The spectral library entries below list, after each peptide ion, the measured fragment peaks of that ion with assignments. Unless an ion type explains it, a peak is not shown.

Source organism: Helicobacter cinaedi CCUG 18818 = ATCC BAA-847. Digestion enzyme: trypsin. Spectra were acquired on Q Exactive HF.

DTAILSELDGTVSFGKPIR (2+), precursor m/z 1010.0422
```
[157.133,5] int(AI-CO)
[175.119,10] y1
[185.128,4] int(AI)
[189.087,4] a2
[199.071,25] b2-H2O
[201.124,2] int(LS)
[217.082,11] b2
[227.175,3] int(IL)
[270.108,100] b3-H2O
[286.175,5] int(TAI)
[288.118,73] b3
[312.155,6] int(LSE-H2O)
[330.167,6] int(LSE)
[373.208,20] a4
[383.189,7] b4-H2O
[385.255,34] y3
[401.203,62] b4
[445.193,4] int(SELD)
[486.292,4] a5
[496.276,5] b5-H2O
[513.348,4] y4
[514.286,14] b5
[531.313,3] y10 2+
[570.372,15] y5
[583.309,5] b6-H2O
[601.321,5] b6
[645.364,3] y12 2+
[712.350,8] b7-H2O
[717.441,10] y6
[730.361,5] b7
[753.404,7] y14 2+
[804.472,27] y7
[809.944,7] y15 2+
[866.490,3] y16 2+
[903.541,15] y8
[1004.587,9] y9
[1061.610,63] y10
[1158.623,3] y11-H2O
[1159.617,4] y11-NH3
[1176.637,52] y11
[1289.721,37] y12
[1400.755,4] y13-H2O
[1418.763,23] y13
[1487.787,5] y14-H2O
[1488.778,5] y14-NH3
[1505.797,59] y14
[1600.866,4] y15-H2O
[1601.872,4] y15-H2O M+1
[1618.882,33] y15
```
Confidence: very high, 99%

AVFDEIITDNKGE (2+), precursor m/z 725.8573
```
[120.081,74] imm. F
[143.118,100] a2
[171.113,51] b2
[197.128,5] int(IT-H2O)
[215.139,12] int(IT)
[227.175,5] int(II)
[235.107,14] int(FD-CO)
[243.146,23] int(NK)
[245.077,20] int(DE)
[263.102,50] int(FD)
[318.181,7] b3
[331.125,10] int(TDN)
[333.177,31] y3
[358.163,26] int(DEI)
[362.172,7] int(VFD)
[392.145,65] int(FDE)
[433.207,16] b4
[444.210,8] int(ITDN)
[447.220,41] y4
[459.222,23] int(TDNK)
[505.228,21] int(FDEI)
[534.256,10] a5
[544.242,8] b5-H2O
[545.222,8] y5-NH3
[562.248,50] b5
[645.284,8] y6-H2O
[646.270,11] y6-NH3
[663.295,73] y6
[675.337,10] b6
[758.366,8] y7-H2O
[759.357,15] y7-NH3
[776.379,63] y7
[872.435,7] y8-NH3
[889.464,24] b8
[1018.509,11] y9
[1133.540,17] y10
[1280.611,10] y11
```
Confidence: very high, 99%

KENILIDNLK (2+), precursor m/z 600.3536
```
[129.102,100] y1-H2O
[130.086,30] y1-NH3
[147.113,40] y1
[240.134,32] b2-H2O
[258.144,23] b2
[260.196,16] y2
[341.218,12] int(NIL)
[342.203,23] int(LID)
[343.160,13] int(IDN)
[355.162,19] b3-NH3
[357.175,11] int(ENI)
[357.218,6] y3-NH3
[374.239,22] y3
[456.245,8] int(LIDN)
[457.276,12] a4
[468.248,9] b4-NH3
[485.271,13] b4
[489.269,28] y4
[581.338,6] b5-NH3
[591.841,8] p-NH3 2+
[598.360,20] b5
[602.351,31] y5
[711.442,9] b6
[715.434,48] y6
[826.462,15] b7
[828.516,10] y7
[940.505,7] b8
[942.561,38] y8
[1053.583,9] b9
[1071.606,28] y9
```
Confidence: very high, 99%